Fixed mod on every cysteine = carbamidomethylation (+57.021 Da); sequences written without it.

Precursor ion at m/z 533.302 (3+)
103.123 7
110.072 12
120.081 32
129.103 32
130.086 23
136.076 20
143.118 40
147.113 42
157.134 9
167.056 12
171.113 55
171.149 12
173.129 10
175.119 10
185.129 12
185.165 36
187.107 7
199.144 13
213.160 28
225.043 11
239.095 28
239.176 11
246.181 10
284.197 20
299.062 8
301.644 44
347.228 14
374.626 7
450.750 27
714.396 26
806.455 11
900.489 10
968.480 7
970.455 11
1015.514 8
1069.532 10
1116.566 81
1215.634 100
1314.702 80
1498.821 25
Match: VAIVVTDGRPQDTVK - 99%
Modifications: none | Molecular formula: C69H120N20O23 | Theoretical neutral mass: 1596.8835 Da | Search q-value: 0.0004 | Protein: Matrilin-1 (matn1.L, Q7SYT5) | Location: 145-159 | Measured neutral mass: 1596.884 Da
Annotation:
| m/z | ion |
|---|---|
| 129.103 | y1-H2O |
| 130.086 | y1-NH3 |
| 143.118 | a2 |
| 147.113 | y1 |
| 157.134 | internal AI-CO |
| 171.113 | b2 |
| 171.149 | internal VV-CO |
| 185.129 | internal AI |
| 185.165 | internal IV-CO |
| 199.144 | internal VV |
| 213.160 | internal IV |
| 246.181 | y2 |
| 284.197 | b3 |
| 347.228 | y3 |
| 450.750 | y8^2 |
| 714.396 | y13^2 |
| 900.489 | y8 |
| 1015.514 | y9 |
| 1116.566 | y10 |
| 1215.634 | y11 |
| 1314.702 | y12 |
| 1498.821 | y14 |

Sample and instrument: Source organism: Xenopus laevis. Recorded for this sample: material: calvaria bone (frontoparietal); time: stage NF60 (metamorphic tadpole). The protease used was trypsin. The data come from Q Exactive HF-X. Fragments with a clear isotope pattern were recalculated as singly charged ions.